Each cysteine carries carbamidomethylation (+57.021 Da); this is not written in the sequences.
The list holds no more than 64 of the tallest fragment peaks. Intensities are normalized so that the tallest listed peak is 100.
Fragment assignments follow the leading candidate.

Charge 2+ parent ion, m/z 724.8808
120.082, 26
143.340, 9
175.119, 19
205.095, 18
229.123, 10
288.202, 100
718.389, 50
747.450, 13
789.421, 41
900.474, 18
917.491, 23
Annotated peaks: 120.082: immonium F; 175.119: y1; 205.095: b2; 288.202: y2; 718.389: y6; 789.421: y7; 900.474: y8-NH3; 917.491: y8
Candidate peptides: {"FGVDLQAPAFDIR": "confident, 99%"}
PTMs: none
Elemental formula: C67H101N17O19
Theoretical neutral mass: 1447.7460 Da
Intensity explained: 90%
Backbone bonds with an ion: 6 of 12
From protein: DNA polymerase I (polA, P59199)
Position in protein: 383-395
Species: Streptococcus pneumoniae
Neutral mass: 1447.747 Da

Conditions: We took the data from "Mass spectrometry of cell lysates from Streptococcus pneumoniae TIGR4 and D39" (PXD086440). Species listed for the study: Streptococcus pneumoniae TIGR4 and Streptococcus pneumoniae D39. Recorded for this sample: strain: D39; genotype: wild type; material: cell lysate; extract: size-exclusion fractions 4-5, >10 kDa, SDS-PAGE band. For digestion, trypsin was used. Acquisition was done on Q Exactive HF.